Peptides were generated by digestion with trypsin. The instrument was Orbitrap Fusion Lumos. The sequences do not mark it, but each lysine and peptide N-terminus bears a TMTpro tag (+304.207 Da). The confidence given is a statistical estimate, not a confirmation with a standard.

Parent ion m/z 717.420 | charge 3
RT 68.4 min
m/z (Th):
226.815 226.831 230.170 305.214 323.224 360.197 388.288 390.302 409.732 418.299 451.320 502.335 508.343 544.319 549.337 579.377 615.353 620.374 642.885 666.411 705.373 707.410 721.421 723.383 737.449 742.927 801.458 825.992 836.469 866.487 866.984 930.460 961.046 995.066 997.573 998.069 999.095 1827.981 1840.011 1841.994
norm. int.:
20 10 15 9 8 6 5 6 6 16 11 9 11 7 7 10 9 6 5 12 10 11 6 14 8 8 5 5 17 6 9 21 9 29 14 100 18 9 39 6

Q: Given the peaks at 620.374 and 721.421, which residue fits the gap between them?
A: The residue matching the gap of 101.047 is threonine (T), residue mass 101.048.

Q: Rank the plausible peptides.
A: LMATMKEASAGK (confidence 0.99)

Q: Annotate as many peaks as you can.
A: 451.32 -> y1, 508.34 -> y2, 579.38 -> y3, 666.41 -> y4, 737.45 -> y5, 866.49 -> y6, 801.46 -> y10^2, 866.98 -> y11^2, 418.30 -> b1, 549.34 -> b2, 620.37 -> b3, 721.42 -> b4, 642.89 -> b6^2, 707.41 -> b7^2, 742.93 -> b8^2, 390.30 -> a1, 305.21 -> tag ion

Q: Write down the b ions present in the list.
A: b1, b2, b3, b4, b6, b7 and b8.

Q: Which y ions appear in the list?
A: y1, y2, y3, y4, y5, y6, y10 and y11.